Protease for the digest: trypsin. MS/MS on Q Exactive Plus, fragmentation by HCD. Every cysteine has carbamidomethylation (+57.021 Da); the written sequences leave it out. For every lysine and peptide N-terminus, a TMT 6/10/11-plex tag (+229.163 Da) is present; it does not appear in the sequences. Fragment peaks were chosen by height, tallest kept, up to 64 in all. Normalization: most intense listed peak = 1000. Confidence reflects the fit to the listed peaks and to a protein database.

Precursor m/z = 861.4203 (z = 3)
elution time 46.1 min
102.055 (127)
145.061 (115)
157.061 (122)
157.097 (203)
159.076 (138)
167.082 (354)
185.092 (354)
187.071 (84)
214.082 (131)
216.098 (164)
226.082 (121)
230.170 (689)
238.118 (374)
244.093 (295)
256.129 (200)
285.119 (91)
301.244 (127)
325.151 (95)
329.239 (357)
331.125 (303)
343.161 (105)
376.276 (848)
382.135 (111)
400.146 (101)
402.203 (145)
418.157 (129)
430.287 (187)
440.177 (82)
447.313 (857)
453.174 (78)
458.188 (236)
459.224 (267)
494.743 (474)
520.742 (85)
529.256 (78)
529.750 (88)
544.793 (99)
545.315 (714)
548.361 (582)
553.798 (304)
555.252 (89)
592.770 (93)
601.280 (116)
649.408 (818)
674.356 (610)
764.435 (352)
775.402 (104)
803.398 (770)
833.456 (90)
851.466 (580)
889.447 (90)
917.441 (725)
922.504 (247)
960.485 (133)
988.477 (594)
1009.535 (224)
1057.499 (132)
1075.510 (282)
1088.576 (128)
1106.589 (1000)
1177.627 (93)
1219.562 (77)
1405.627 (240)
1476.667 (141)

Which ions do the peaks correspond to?
y1 +K: 376.276
y2 +A: 447.313
y3 +T: 548.361
y4 +T: 649.408
y5 +D: 764.435
y6 +S: 851.466
y7 +A: 922.504
y8 +S: 1009.535
y9 +P: 1106.589
y9 2+: 553.798
y10 +A: 1177.627
b1 +V: 329.239
b2 +T: 430.287
b3 +D: 545.315
b4 +E: 674.356
b5 +E: 803.398
b6 +N: 917.441
b7 +A: 988.477
b8 +S: 1075.510
b10 +SG: 1219.562
b12 +AD: 1405.627
b13 +A: 1476.667
y6-H2O: 833.456
y9-H2O: 1088.576
y9-H2O 2+: 544.793
b8-H2O: 1057.499
a1: 301.244
a5: 775.402
a6: 889.447
a7: 960.485
int(SG): 145.061
int(PS-CO): 157.097
int(AS): 159.076
int(PS-H2O): 167.082
int(PS): 185.092
int(AD): 187.071
int(SGA): 216.098
int(EN-H2O): 226.082
int(APS-H2O): 238.118
int(EN): 244.093
int(APS): 256.129
int(SGAD): 331.125
int(PSAS): 343.161
int(PSASD): 458.188
imm(E): 102.055
cleaved tag: 230.170

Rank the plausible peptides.
* VTDEENASSGADAPSASDTTAK 0.99

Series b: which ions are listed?
b1, b2, b3, b4, b5, b6, b7, b8, b10, b12 and b13.